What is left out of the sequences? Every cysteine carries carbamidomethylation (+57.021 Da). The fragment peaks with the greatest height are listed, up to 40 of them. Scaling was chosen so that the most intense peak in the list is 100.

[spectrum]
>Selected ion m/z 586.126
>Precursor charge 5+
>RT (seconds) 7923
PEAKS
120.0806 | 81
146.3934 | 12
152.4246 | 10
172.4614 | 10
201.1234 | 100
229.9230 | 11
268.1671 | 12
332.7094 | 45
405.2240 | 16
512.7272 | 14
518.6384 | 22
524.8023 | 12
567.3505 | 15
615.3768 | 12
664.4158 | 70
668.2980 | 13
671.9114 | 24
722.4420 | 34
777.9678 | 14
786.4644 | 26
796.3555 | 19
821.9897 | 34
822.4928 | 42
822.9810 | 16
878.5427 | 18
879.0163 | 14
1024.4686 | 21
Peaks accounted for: 201.1234 [a2]; 120.0806 [imm(F)]; 664.4158 [y6]; 332.7094 [y6^2]; 822.4928 [y15^2 isotope]; 821.9897 [y15^2]; 722.4420 [y13^2]; 786.4644 [y14^2]; 671.9114 [y12^2]; 1024.4686 [b9]; 878.5427 [y16^2]; 405.2240 [internal-PLGH]; 777.9678 [y14-NH3^2]; 668.2980 [b6]; 268.1671 [internal-PLG]; 615.3768 [y11^2]
ID: DLSSHQLNEFLAQTLQRAPLPLGHIK
Confidence: 0.90
Not ruled out: none
Theoretical neutral mass: 2925.5825 Da | Protein match: Leukotriene A-4 hydrolase (LTA4H, P09960) | Residues: 494-519 | Protein's organism: Homo sapiens | Measured neutral mass: 2925.594 Da | Order taken from the database: D1-Q6, L7-E9, Q16-L20, P21-K26

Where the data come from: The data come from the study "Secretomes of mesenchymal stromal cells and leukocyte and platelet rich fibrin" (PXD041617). The sample was obtained from Homo sapiens. Experimental condition: material: L-PRF conditioned medium; extract: conditioned medium, 3 kDa ultrafiltration. Digest: trypsin. Fragment spectra were generated by HCD and measured on LTQ Orbitrap Elite.